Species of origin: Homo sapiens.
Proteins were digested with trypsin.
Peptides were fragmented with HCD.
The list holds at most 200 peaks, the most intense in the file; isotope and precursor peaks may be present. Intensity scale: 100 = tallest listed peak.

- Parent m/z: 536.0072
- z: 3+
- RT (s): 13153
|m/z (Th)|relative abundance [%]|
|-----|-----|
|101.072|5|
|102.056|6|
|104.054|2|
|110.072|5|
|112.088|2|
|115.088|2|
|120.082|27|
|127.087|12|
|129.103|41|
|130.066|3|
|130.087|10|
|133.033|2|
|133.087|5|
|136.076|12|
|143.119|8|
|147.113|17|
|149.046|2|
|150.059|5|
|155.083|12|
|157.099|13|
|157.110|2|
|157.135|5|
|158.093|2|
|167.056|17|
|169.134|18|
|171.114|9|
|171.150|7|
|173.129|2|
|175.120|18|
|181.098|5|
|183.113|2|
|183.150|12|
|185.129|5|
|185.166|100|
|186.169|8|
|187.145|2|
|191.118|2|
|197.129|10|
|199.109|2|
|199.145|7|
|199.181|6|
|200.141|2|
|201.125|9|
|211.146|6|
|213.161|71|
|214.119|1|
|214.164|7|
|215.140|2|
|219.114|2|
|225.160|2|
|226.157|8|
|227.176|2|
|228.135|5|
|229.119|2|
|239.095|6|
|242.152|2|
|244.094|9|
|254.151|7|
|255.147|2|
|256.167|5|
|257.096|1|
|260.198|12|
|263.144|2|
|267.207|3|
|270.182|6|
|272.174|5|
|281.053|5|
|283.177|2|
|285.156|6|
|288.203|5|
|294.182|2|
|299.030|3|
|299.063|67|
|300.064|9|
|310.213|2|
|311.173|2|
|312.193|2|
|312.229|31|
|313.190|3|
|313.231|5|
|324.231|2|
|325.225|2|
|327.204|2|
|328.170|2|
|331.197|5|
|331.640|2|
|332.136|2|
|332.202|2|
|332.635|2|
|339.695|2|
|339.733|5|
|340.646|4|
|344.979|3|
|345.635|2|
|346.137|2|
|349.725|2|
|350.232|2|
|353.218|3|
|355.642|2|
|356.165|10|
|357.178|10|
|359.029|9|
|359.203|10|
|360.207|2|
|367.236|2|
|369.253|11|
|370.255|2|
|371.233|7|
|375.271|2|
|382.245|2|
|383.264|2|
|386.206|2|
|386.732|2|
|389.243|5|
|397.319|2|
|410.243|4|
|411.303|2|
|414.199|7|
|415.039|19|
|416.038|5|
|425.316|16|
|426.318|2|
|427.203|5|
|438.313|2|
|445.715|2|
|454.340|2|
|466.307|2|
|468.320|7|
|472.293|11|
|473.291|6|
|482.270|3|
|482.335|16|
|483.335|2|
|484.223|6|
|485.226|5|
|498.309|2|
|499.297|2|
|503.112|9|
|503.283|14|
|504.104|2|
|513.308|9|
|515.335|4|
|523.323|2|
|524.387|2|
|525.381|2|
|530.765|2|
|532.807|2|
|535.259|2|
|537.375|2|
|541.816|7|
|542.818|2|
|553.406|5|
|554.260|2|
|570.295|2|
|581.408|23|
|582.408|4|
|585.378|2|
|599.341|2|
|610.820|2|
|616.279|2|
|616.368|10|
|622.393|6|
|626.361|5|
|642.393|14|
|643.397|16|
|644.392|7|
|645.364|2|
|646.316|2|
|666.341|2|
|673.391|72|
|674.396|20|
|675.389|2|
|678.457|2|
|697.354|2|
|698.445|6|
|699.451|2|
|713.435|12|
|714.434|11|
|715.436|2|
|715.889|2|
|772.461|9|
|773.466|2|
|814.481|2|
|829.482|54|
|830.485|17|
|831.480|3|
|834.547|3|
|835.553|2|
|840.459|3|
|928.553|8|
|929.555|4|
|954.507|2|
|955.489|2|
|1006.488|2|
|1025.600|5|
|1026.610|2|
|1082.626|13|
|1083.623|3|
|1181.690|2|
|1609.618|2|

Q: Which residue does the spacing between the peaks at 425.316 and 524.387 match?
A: The spacing comes out at 99.071. That corresponds to valine (V), residue mass 99.068.

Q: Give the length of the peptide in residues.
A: Number of residues: 16.

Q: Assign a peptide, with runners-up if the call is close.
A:
1. LVVLVGPVGVGLNELK (0.99)

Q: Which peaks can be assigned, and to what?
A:
y1 147.113
y2 260.198
y3 389.243
y4 503.283
y5 616.368
y6 673.391
y7 772.461
y7 2+ 386.732
y8 829.482
y9 928.553
y10 1025.600
y10 2+ 513.308
y11 1082.626
y11 2+ 541.816
y12 1181.690
y15 3+ 498.309
b2 213.161
b3 312.229
b4 425.316
b5 524.387
b6 581.408
b7 678.457
b9 834.547
y1-H2O 129.103
y1-NH3 130.087
y3-H2O 371.233
y5-NH3 599.341
y11-H2O 2+ 532.807
a2 185.166
a4 397.319
a6 553.406
int(GP-CO) 127.087
int(GL-CO) 143.119
int(GP) 155.083
int(VG) 157.099
int(PV-CO) 169.134
int(GL) 171.114
int(VV-CO) 171.150
int(PV) 197.129
int(VV) 199.145
int(LN-CO) 200.141
int(GVG) 214.119
int(LN) 228.135
int(NE) 244.094
int(VGP) 254.151
int(VGV) 256.167
int(LVG) 270.182
int(GLN) 285.156
int(GPVG) 311.173
int(VGVG) 313.190
int(GVGL) 327.204
int(VGPV) 353.218
int(LNE) 357.178
int(LVGP) 367.236
int(VLVG) 369.253
int(PVGVG) 410.243
int(GLNE) 414.199
int(PVGVGL) 523.323
imm(E) 102.056
a2 13C 186.169
b2 13C 214.164
b3 13C 313.231
int(VLVG) 13C 370.255
b4 13C 426.318
b6 13C 582.408
y6 13C 674.396
y7 13C 773.466
y8 13C 830.485
b9 13C 835.553
y9 13C 929.555
y10 13C 1026.610
y11 13C 1083.623